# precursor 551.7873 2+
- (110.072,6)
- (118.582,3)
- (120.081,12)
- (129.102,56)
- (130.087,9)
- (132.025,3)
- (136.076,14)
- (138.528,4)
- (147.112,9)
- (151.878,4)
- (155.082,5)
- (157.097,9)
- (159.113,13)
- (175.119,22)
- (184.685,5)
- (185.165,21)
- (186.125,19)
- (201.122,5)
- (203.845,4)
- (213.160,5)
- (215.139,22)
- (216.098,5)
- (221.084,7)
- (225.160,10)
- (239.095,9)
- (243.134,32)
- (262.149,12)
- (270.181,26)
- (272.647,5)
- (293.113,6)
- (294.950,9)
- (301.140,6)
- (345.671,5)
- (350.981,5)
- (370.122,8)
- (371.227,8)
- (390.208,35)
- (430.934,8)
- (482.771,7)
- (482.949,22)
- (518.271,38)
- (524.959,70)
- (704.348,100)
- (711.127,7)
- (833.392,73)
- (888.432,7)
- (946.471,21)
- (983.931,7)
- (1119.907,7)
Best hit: GVIEWQQSR
Confidence: very high
Not ruled out: none in contention
Modifications: none
Molecular formula: C48H75N15O15
Protein match: Adhesion G-protein coupled receptor V1 (ADGRV1, Q8WXG9)
Protein positions: 2960-2968
Species: Homo sapiens
Measured neutral mass: 1101.560 Da
Residues the ladder does not order: G1-V2
Identified fragments:
- (110.072,6) = unassigned
- (118.582,3) = unassigned
- (120.081,12) = unassigned
- (129.102,56) = a2
- (130.087,9) = unassigned
- (132.025,3) = unassigned
- (136.076,14) = unassigned
- (138.528,4) = unassigned
- (147.112,9) = unassigned
- (151.878,4) = unassigned
- (155.082,5) = unassigned
- (157.097,9) = b2
- (159.113,13) = unassigned
- (175.119,22) = y1
- (184.685,5) = unassigned
- (185.165,21) = VI-CO internal
- (186.125,19) = unassigned
- (201.122,5) = unassigned
- (203.845,4) = unassigned
- (213.160,5) = VI internal
- (215.139,22) = IE-CO internal
- (216.098,5) = QS internal
- (221.084,7) = unassigned
- (225.160,10) = unassigned
- (239.095,9) = unassigned
- (243.134,32) = IE internal
- (262.149,12) = y2
- (270.181,26) = b3
- (272.647,5) = unassigned
- (293.113,6) = unassigned
- (294.950,9) = unassigned
- (301.140,6) = unassigned
- (345.671,5) = unassigned
- (350.981,5) = unassigned
- (370.122,8) = unassigned
- (371.227,8) = unassigned
- (390.208,35) = y3
- (430.934,8) = unassigned
- (482.771,7) = unassigned
- (482.949,22) = unassigned
- (518.271,38) = y4
- (524.959,70) = unassigned
- (704.348,100) = y5
- (711.127,7) = unassigned
- (833.392,73) = y6
- (888.432,7) = unassigned
- (946.471,21) = y7
- (983.931,7) = unassigned
- (1119.907,7) = unassigned

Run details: The sample under study is from Homo sapiens. The proteins underwent trypsin digestion. The spectra were recorded with HCD fragmentation.